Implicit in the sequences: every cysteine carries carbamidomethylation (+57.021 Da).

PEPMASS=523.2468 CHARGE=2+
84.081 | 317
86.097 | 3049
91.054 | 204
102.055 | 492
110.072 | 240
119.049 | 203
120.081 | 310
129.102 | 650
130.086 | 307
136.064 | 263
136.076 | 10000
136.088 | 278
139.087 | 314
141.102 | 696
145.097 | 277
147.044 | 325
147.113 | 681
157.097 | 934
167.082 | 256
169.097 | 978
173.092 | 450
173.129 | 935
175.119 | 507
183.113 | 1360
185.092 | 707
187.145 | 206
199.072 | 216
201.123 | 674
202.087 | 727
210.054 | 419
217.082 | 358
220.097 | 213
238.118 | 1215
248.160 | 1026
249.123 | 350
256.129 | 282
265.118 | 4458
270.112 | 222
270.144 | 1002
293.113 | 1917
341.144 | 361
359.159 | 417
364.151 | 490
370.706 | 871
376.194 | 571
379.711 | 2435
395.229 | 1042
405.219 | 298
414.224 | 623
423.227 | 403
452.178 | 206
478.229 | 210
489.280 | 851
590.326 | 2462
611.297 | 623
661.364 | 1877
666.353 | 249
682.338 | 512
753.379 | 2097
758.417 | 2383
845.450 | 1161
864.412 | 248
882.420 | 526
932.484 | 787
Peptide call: YEAASEFTK (prob. 0.99)
Formula: C47H68N10O17
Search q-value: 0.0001
From protein: DUF148 domain-containing protein (CELE_K02B7.3, O45637)
Neutral mass: 1044.479 Da
Stretches of unproven order: S5-E6
Fragment ions: imm(K-NH3) = 84.081, imm(E) = 102.055, imm(F) = 120.081, y1-H2O = 129.102, y1-NH3 = 130.086, imm(Y) = 136.076, y1 = 147.113, internal SE-H2O = 199.072, internal SE = 217.082, y2 = 248.160, internal FT = 249.123, a2 = 265.118, b2 = 293.113, internal EAAS = 359.159, b3 = 364.151, y3 = 395.229, y5 = 611.297, y6 = 682.338, y7 = 753.379, y8-H2O = 864.412, y8 = 882.420
Probable co-eluting peptide: LSSPATLNSR, 2+, precursor 523.29. Ions: y1 = 175.119, b2 = 201.123, y3 = 376.194, y4 = 489.280, y5 = 590.326, y6 = 661.364, y7 = 758.417, y8 = 845.450, y9 = 932.484

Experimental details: Organisms in this study: Caenorhabditis elegans and Homo sapiens. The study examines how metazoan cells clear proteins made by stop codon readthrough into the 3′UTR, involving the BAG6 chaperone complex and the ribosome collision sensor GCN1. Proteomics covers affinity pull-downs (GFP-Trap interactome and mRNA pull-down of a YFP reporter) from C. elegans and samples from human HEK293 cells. The protease used was trypsin. Fragmentation was carried out by HCD, with Q Exactive HF as the instrument.